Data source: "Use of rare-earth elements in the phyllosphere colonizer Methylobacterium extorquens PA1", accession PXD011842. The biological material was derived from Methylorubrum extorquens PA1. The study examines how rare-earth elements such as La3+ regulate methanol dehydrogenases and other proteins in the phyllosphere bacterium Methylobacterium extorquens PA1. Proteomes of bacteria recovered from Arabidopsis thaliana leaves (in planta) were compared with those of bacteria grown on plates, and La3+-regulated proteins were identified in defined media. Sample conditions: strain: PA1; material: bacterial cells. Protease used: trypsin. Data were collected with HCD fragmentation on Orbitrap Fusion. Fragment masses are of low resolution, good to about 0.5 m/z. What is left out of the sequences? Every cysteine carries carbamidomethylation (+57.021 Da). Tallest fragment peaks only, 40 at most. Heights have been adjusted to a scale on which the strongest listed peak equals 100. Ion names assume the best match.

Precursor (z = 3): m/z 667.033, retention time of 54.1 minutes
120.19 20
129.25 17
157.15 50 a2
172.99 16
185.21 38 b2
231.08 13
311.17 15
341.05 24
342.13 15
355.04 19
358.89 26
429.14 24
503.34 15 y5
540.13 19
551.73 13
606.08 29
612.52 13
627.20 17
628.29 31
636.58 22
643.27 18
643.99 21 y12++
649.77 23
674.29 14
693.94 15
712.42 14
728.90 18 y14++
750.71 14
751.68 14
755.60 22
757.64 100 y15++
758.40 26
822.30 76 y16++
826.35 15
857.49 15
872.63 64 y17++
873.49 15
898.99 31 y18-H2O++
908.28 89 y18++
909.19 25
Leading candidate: ALATEGAVAREEQGLIATAK
P(correct): 0.90
Not ruled out: none
Modifications: none
Theoretical neutral mass: 1998.0746 Da
Explained intensity: 47%
Backbone bonds with an ion: 7 of 19
Neutral mass: 1998.077 Da